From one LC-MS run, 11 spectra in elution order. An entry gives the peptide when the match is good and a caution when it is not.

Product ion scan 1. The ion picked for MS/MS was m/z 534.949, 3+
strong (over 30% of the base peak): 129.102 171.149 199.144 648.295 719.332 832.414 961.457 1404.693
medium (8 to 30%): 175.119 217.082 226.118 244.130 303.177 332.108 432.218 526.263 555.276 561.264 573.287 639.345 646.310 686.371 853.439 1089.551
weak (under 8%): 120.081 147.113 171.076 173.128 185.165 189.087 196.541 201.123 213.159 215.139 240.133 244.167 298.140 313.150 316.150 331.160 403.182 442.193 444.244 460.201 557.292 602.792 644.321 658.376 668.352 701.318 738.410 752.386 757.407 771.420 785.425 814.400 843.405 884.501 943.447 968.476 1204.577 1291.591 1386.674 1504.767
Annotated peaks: y1 175.119; y2 303.177; y3 432.218; y4 561.264; y5 648.295; y6 719.332; y7 832.414; y8 961.457; y9 1089.551; y10 1204.577; y10^2 602.792; y11^2 646.310; y12 1404.693; y13^2 752.386; b2 199.144; b7 771.420; b8 884.501; y6-H2O 701.318; y7-H2O 814.400; y8-H2O 943.447; y12-H2O 1386.674; a2 171.149; internal-LS-CO 173.128; internal-VL-CO 185.165; internal-SE-CO 189.087; internal-LS 201.123; internal-VL 213.159; internal-SE 217.082; internal-DK 244.130; internal-LSD-H2O 298.140; internal-SDK-H2O 313.150; internal-LSD 316.150; internal-SDK 331.160; internal-LSDK 444.244; internal-SDKE 460.201
Likeliest peptide: VVLSDKELASEEQR
Posterior probability: 99%
Elemental formula: C67H115N19O26 | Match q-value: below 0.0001 | Termini: one end was not made by the enzyme

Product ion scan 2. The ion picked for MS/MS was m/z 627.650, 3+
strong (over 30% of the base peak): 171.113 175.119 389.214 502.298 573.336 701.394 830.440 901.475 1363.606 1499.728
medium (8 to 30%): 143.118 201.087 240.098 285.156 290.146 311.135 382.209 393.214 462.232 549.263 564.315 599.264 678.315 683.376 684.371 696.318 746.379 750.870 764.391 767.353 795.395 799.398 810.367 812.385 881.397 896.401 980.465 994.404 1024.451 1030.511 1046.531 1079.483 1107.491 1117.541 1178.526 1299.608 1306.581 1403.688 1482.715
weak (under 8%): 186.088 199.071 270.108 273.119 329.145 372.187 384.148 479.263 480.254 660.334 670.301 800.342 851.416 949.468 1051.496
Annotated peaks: y1 175.119; y2 290.146; y3 389.214; y4 502.298; y5 573.336; y6 701.394; y7 830.440; y8 901.475; y9 1030.511; y10 1117.541; y14 1499.728; b2 171.113; b3 285.156; b4 382.209; b5 479.263; b8 764.391; b9 851.416; b10 980.465; b11 1051.496; y2-NH3 273.119; y3-NH3 372.187; y6-H2O 683.376; y6-NH3 684.371; y14-NH3 1482.715; b5-NH3 462.232; b7-NH3 660.334; b8-H2O 746.379; a2 143.118; internal-AN 186.088; internal-EA 201.087; internal-AEQ-H2O 311.135; internal-AEQ 329.145; internal-PPPT 393.214; internal-PPTSSE 599.264
Likeliest peptide: VANPPPTSSEAEQAIVDR
Posterior probability: 99%
Elemental formula: C79H129N23O30 | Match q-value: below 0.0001 | Termini: one end was not made by the enzyme

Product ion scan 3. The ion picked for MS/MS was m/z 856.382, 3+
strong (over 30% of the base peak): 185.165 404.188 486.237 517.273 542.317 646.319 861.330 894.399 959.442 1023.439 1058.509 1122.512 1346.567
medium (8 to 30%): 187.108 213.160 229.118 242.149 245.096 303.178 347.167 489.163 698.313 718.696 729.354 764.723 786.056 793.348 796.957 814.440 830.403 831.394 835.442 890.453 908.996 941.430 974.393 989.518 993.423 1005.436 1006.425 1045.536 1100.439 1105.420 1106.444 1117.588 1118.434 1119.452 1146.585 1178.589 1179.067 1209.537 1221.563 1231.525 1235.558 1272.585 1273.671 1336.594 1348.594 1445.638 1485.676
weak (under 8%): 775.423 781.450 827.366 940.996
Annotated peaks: y3 347.167; y4 404.188; y5 517.273; y6 646.319; y7 793.348; y8 894.399; y9 1023.439; y10 1122.512; y11 1221.563; y12 1336.594; b3 242.149; b9 974.393; b11 1118.434; b12 1231.525; b13 1346.567; b14 1445.638; y7-CH4SO 729.354; y8-CH4SO 830.403; y9-CH4SO 959.442; y9-H2O 1005.436; y9-NH3 1006.425; y10-CH4SO 1058.509; y20-NH3^2 1106.444; b11-H2O 1100.439; internal-ID 229.118
Likeliest peptide: LGAPMPDEM(+31.99)GSIDVVETM(+15.99)EIGGDR
Posterior probability: 45%
Runners-up: LGAPM(+31.99)PDEMGSIDVVETM(+15.99)EIGGDR - 40%; another sequence or form - 15%

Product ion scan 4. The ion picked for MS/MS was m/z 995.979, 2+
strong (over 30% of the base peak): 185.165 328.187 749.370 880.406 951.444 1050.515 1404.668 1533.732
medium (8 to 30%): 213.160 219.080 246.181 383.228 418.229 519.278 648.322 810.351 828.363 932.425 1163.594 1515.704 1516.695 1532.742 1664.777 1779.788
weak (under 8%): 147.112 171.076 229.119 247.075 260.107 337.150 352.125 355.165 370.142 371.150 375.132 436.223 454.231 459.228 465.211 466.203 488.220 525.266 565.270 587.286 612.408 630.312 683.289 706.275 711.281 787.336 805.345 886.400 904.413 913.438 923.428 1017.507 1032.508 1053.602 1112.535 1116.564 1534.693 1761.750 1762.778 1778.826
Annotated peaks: y1 147.112; y2 246.181; y4 418.229; y5 519.278; y6 648.322; y7 749.370; y8 880.406; y9 951.444; y10 1050.515; y11 1163.594; y14 1404.668; b2 213.160; b3 328.187; b4 459.228; b5 587.286; b8 828.363; y6-H2O 630.312; y10-H2O 1032.508; y15-NH3 1515.704; b8-H2O 810.351; b9-H2O 923.428; a2 185.165; internal-DM-CO 219.080; internal-LD 229.119; internal-DM 247.075; internal-MQ 260.107; internal-DMQ 375.132; internal-LDMQ 488.220; y15-NH3+i 1516.695
Likeliest peptide: VLDMQD(-18.01)GSIVAMTETGDVK
Posterior probability: 70%
Runners-up: VLDMQDGS(-18.01)IVAMTETGDVK - 20%

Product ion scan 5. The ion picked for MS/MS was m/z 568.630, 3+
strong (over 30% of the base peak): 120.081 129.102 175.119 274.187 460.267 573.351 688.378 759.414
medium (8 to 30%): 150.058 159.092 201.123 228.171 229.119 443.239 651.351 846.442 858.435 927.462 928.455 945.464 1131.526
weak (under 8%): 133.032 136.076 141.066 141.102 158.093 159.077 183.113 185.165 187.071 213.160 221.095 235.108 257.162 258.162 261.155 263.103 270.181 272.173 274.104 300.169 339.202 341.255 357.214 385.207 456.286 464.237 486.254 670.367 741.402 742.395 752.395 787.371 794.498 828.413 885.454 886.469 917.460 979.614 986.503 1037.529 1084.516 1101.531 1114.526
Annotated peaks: y1 175.119; y2 274.187; y3 460.267; y4 573.351; y5 688.378; y6 759.414; y7 846.442; y9 986.503; y10 1101.531; b2 228.171; b3 341.255; b4 456.286; b8 858.435; b9 945.464; b11 1131.526; y1-NH3 158.093; y2-NH3 257.162; y3-NH3 443.239; y5-H2O 670.367; y6-H2O 741.402; y6-NH3 742.395; y8-H2O 885.454; b9-H2O 927.462; internal-T(-18.01)G 141.066; internal-SA 159.077; internal-AD 187.071; internal-LD-CO 201.123; internal-LD 229.119; internal-DF-CO 235.108; internal-DF 263.103; internal-LW-CO 272.173; internal-SAD 274.104; internal-LW 300.169; internal-KLD 357.214; Imm-F 120.081; Imm-W 159.092
Likeliest peptide: VKLDFDT(-18.01)GSADLWVR
Posterior probability: 45%
Runners-up: VKLDFD(-18.01)TGSADLWVR - 40%; another sequence or form - 15%

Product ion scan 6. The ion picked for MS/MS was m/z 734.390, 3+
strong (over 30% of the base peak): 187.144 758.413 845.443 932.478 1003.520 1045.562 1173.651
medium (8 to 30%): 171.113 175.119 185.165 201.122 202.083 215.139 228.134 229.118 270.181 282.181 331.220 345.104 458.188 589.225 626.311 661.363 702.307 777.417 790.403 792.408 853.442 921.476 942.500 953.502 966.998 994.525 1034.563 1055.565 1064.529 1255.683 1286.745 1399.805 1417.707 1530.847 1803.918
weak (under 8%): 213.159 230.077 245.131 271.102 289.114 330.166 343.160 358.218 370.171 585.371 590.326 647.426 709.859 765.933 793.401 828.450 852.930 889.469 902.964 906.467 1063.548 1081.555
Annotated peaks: y1 175.119; y7 777.417; y8 906.467; y9 1003.520; b8 921.476; b9 1034.563; y4-NH3^2 245.131
Likeliest peptide: KLYPSFGQLYPEGTLMLSR with an M+1 precursor
Posterior probability: 90%
Elemental formula: C102H158N24O28S | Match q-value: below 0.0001

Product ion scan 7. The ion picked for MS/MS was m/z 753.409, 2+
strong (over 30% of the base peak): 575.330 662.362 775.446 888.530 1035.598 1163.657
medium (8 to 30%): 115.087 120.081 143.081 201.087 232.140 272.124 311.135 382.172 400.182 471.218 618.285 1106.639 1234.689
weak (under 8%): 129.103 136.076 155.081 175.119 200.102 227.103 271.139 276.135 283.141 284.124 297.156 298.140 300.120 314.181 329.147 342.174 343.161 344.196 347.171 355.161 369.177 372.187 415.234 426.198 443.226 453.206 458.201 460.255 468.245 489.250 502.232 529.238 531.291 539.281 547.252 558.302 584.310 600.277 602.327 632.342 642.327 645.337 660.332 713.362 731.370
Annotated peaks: y1 175.119; y2 232.140; y5 575.330; y6 662.362; y7 775.446; y8 888.530; y9 1035.598; y10 1106.639; y11 1163.657; y12 1234.689; b2 143.081; b3 272.124; b4 343.161; b5 400.182; b6 471.218; b7 618.285; b8 731.370; y3-NH3 314.181; y5-NH3 558.302; y6-NH3 645.337; b5-H2O 382.172; b6-H2O 453.206; b7-H2O 600.277; b8-H2O 713.362; a2 115.087; a5 372.187; a6 443.226; internal-AGA 200.102; internal-AE 201.087; internal-GAF 276.135; internal-AEAG 329.147; internal-PFV 344.196; internal-AGAF 347.171; Imm-F 120.081
Likeliest peptide: AAEAGAFLISPFVGR
Posterior probability: 99%
Elemental formula: C70H108N18O19 | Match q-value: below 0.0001 | Termini: one end was not made by the enzyme

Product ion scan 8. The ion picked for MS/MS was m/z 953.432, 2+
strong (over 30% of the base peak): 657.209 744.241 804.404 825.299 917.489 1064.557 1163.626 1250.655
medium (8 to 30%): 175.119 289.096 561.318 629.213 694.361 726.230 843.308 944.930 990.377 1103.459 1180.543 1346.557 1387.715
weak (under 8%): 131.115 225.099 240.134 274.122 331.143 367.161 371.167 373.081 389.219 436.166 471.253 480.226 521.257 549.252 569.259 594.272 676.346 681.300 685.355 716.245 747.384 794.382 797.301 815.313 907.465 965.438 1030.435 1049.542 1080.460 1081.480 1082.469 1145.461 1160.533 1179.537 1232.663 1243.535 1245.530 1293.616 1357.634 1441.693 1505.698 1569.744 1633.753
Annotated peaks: nothing assigned
Likeliest peptide: none found

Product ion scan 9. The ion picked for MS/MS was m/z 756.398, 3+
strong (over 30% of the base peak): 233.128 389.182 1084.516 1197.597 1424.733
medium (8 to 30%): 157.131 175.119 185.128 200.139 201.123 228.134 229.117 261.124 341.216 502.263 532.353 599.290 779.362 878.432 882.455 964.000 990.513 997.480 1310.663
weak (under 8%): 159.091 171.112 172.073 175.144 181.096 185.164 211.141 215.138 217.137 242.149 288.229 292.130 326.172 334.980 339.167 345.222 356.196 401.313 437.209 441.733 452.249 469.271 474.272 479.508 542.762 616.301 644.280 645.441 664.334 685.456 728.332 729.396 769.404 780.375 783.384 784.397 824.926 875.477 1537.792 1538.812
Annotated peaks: y1 175.119; y3 345.222; y7 783.384; y8 882.455; y8^2 441.733; y9 997.480; y10 1084.516; y10^2 542.762; y11 1197.597; y12 1310.663; y13 1424.733; y14 1537.792; y14^2 769.404; b2 229.117; y15-NH3^2 824.926; a2 201.123; internal-AV 171.112; internal-IN-CO 200.139; internal-IN 228.134; internal-PY-CO 233.128; internal-QI 242.149; internal-PY 261.124; internal-YQ 292.130; internal-DIP 326.172; internal-INL 341.216; internal-PYQ 389.182; internal-IPYQ 502.263
Likeliest peptide: LDIPYQINLLSDVD(-18.01)HGFAVR
Posterior probability: 80%
Runners-up: another sequence or form - 20%

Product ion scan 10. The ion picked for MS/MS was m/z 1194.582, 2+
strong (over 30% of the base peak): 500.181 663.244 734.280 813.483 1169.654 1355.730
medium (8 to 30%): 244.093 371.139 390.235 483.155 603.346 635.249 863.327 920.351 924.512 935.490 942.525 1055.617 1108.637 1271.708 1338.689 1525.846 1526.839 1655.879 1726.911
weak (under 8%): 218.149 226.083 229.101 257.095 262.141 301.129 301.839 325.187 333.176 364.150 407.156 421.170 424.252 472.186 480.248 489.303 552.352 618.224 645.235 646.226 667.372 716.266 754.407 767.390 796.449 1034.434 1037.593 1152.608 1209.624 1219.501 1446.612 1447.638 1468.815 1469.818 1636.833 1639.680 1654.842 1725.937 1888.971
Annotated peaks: y2 262.141; y3 390.235; y4 489.303; y5 603.346; y7 813.483; y8 942.525; y9 1055.617; y10 1169.654; y11 1355.730; y12 1468.815; y13 1525.846; y16 1888.971; b2 257.095; b3 371.139; b4 500.181; b5 663.244; b6 734.280; b7 863.327; b8 920.351; b10 1219.501; y7-NH3 796.449; y8-H2O 924.512; y9-H2O 1037.593; b4-NH3 483.155; b5-H2O 645.235; b6-H2O 716.266; a2 229.101; a4 472.186; a5 635.249; internal-NE-H2O 226.083; internal-NE 244.093; internal-WN 301.129; internal-PLN 325.187; internal-EYA 364.150; internal-NEY 407.156; internal-YAEG 421.170; internal-PLNV 424.252; internal-PLNVK 552.352; y12+i 1469.818
Likeliest peptide: C(+39.99)INEYAEGIWNIEPLNVKDK
Posterior probability: 75%
Runners-up: another sequence or form - 25%

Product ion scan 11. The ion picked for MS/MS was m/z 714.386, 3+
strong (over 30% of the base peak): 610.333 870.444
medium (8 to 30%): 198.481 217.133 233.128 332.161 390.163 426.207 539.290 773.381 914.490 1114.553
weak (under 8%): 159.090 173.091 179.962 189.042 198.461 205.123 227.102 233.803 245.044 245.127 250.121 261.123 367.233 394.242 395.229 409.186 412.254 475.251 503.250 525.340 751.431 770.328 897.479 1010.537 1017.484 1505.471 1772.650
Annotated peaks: y4 426.207; y5 539.290; y6 610.333; y7 773.381; y8 870.444; y10 1114.553; b4 412.254; b5 525.340; b7 751.431; b8 914.490; y4-NH3 409.186; b4-H2O 394.242; b4-NH3 395.229; b8-NH3 897.479; b9-NH3 1010.537; internal-PF-CO 217.133; internal-PE 227.102; internal-PY-CO 233.128; internal-PF 245.127; internal-PY 261.123; internal-PYA 332.161; internal-PEY 390.163; internal-LPEY 503.250
Likeliest peptide: QLGLLPEYLPFPYALPD(-18.01)GR
Posterior probability: 85%
Runners-up: another sequence or form - 15%
Elemental formula: C104H153N23O26 | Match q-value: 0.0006

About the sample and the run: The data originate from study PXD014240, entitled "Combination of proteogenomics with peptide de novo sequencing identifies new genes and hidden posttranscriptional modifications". Species: Sordaria macrospora. Sample details: strain: R19027 (wild type); genotype: wild type; genome: PRJNA391581; material: mycelium; time: 7 days; medium: BMM liquid medium; method: trypsin digestion, pH 8. The peptides result from digestion with trypsin.